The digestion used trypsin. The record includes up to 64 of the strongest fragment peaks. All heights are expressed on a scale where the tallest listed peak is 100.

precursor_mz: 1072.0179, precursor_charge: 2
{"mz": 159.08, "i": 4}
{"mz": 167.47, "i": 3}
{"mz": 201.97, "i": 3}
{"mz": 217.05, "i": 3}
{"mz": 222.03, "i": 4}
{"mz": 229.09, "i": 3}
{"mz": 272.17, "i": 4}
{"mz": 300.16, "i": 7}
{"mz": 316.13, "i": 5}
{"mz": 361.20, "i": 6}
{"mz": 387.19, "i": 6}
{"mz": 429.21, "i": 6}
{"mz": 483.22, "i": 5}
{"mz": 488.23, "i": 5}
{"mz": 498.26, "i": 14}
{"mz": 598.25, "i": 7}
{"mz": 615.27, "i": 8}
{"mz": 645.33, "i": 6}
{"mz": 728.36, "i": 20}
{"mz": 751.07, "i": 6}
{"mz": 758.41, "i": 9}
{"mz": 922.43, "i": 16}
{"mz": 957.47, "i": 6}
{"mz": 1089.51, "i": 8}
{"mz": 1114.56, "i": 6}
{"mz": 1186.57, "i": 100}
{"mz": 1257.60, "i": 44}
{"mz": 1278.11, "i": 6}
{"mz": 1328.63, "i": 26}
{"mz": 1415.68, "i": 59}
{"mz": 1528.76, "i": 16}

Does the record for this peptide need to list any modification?
No modifications to list.

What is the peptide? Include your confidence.
DALSGGNLSAAPSEDLFHVDK [very high, 99%]

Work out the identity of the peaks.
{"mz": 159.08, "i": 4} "a(2)"
{"mz": 167.47, "i": 3} "?"
{"mz": 201.97, "i": 3} "?"
{"mz": 217.05, "i": 3} "?"
{"mz": 222.03, "i": 4} "?"
{"mz": 229.09, "i": 3} "internal GGN"
{"mz": 272.17, "i": 4} "?"
{"mz": 300.16, "i": 7} "b(3)"
{"mz": 316.13, "i": 5} "?"
{"mz": 361.20, "i": 6} "y(3)"
{"mz": 387.19, "i": 6} "b(4)"
{"mz": 429.21, "i": 6} "?"
{"mz": 483.22, "i": 5} "b(6)-H2O"
{"mz": 488.23, "i": 5} "?"
{"mz": 498.26, "i": 14} "y(4)"
{"mz": 598.25, "i": 7} "b(7)-NH3"
{"mz": 615.27, "i": 8} "b(7)"
{"mz": 645.33, "i": 6} "y(5)"
{"mz": 728.36, "i": 20} "b(8)"
{"mz": 751.07, "i": 6} "?"
{"mz": 758.41, "i": 9} "y(6)"
{"mz": 922.43, "i": 16} "y(18)++"
{"mz": 957.47, "i": 6} "b(11)"
{"mz": 1089.51, "i": 8} "y(9)"
{"mz": 1114.56, "i": 6} "?"
{"mz": 1186.57, "i": 100} "y(10)"
{"mz": 1257.60, "i": 44} "y(11)"
{"mz": 1278.11, "i": 6} "?"
{"mz": 1328.63, "i": 26} "y(12)"
{"mz": 1415.68, "i": 59} "y(13)"
{"mz": 1528.76, "i": 16} "y(14)"

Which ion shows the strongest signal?
m/z 1186.57 = y(10); the last 10 residues (PSEDLFHVDK), charge 1+.